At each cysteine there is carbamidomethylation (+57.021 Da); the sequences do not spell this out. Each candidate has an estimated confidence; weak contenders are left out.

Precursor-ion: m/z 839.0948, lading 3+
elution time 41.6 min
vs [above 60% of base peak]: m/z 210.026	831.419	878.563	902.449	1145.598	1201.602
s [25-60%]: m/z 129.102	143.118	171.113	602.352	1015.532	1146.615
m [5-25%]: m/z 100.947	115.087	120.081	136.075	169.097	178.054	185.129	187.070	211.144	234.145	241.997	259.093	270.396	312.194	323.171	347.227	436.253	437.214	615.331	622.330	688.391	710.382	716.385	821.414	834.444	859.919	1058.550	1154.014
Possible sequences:
1. AVSDALKELMNAAGELADNPSALSK, probability 90%
Elemental formula: C106H179N29O39S | Matched intensity: 48% | Backbone bonds with an ion: 11 of 24 | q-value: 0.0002 | Source protein: Talin, putative (ACA1_025520, L8GVM5) | Protein's organism: Acanthamoeba castellanii | Neutral mass: 2514.263 Da | Residues whose order the peaks leave open: A1-V2, S3-M10, N11-A12, G14-E15, P20-A22, S24-K25
Interpreted peaks: y9 at 902.45 | y8 at 831.42 | y12 at 1201.60 | y10 at 1015.53 | a2 at 143.12 | y6 at 602.35 | y1-H2O at 129.10 | b2 at 171.11 | y7 at 716.39 | b10 at 1058.55 | y3 at 347.23 | b12 2+ at 622.33 | y2 at 234.15 | DA internal at 187.07 | AL internal at 185.13

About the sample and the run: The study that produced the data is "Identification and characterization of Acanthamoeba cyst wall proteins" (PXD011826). Source species: Acanthamoeba castellanii str. Neff. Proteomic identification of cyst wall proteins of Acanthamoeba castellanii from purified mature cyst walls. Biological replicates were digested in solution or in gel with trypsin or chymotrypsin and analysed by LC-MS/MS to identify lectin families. Sample conditions: strain: Neff; material: purified mature cyst walls. For digestion, trypsin was used.